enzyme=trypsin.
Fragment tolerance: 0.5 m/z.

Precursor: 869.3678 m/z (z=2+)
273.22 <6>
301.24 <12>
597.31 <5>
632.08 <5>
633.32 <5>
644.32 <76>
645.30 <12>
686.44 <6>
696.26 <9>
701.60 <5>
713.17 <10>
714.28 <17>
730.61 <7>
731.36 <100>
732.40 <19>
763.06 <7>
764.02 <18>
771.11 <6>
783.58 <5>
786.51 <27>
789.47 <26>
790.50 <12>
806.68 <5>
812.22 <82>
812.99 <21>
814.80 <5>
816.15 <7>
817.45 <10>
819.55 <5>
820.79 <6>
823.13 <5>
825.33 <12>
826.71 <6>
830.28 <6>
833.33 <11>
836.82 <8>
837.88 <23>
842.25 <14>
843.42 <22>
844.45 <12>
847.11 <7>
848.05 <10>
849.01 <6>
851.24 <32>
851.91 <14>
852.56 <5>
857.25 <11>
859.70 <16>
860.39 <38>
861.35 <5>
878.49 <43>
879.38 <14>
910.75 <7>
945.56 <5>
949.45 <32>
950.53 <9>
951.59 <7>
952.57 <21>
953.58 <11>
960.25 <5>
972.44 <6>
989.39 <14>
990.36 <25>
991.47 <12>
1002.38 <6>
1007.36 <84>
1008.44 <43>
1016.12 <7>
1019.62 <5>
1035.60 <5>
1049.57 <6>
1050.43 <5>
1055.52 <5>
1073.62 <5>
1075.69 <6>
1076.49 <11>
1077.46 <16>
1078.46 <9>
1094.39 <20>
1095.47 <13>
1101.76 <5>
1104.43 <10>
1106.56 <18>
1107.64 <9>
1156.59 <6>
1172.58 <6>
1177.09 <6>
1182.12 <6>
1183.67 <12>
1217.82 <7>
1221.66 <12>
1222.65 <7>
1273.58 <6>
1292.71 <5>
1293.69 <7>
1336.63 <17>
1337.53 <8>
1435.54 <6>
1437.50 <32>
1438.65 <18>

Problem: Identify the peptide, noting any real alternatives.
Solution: NWTDDVEFSPEDAGR, 99%

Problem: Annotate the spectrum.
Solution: 731.36 [y7 or b6]; 1007.36 [y9 or b8]; 812.22 [y14(2+)]; 644.32 [y6]; 878.49 [y8]; 1437.50 [y13]; 990.36 [b8-17 or y9-17]; 843.42 [b7-17]; 1094.39 [b9]; 1438.65 [y13 iso1]; 1106.56 [y10]; 1336.63 [y12]; 714.28 [b6-17]; 1077.46 [b9-17]; 989.39 [b8-18]; 879.38 [y8 iso1]; 1095.47 [b9 iso1]; 301.24 [b2]; 1221.66 [y11]; 844.45 [b7-17 iso1]; 645.30 [y6 iso1]; 1076.49 [b9-18]; 1078.46 [b9-17 iso1]; 1107.64 [y10 iso1]; 1337.53 [y12 iso1]; 1222.65 [y11 iso1]; 273.22 [a2]; 1435.54 [b12]